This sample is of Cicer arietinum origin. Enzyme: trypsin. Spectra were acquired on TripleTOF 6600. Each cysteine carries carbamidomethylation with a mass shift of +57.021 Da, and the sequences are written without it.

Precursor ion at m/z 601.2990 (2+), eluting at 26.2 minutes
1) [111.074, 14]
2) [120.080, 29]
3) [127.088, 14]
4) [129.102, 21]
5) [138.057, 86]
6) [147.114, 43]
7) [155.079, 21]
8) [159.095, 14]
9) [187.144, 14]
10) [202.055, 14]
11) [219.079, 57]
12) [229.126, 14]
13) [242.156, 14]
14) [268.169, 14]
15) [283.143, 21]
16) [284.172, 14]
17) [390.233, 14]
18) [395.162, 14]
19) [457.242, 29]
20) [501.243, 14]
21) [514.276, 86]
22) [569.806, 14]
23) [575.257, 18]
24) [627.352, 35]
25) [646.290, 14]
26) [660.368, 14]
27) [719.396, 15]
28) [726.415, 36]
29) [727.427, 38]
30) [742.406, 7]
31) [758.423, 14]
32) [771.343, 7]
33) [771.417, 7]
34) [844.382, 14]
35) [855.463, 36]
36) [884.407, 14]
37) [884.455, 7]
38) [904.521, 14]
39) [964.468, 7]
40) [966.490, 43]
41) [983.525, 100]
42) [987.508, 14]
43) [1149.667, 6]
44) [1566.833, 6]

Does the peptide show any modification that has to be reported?
Yes, record oxidation on M2.

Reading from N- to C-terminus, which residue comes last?
That is lysine (K).

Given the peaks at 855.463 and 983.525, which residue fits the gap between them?
The match is glutamine (Q): gap 128.062, residue mass 128.059.

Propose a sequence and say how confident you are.
AM(ox)QEVIGFYK
Est. probability: 0.99
Close rivals: none

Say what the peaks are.
- 120.080: F immonium
- 129.102: y1-H2O
- 147.114: y1
- 219.079: b2
- 283.143: b3-CH4SO
- 457.242: y3
- 514.276: y4
- 575.257: b5
- 627.352: y5
- 726.415: y6
- 855.463: y7
- 966.490: y8-NH3
- 983.525: y8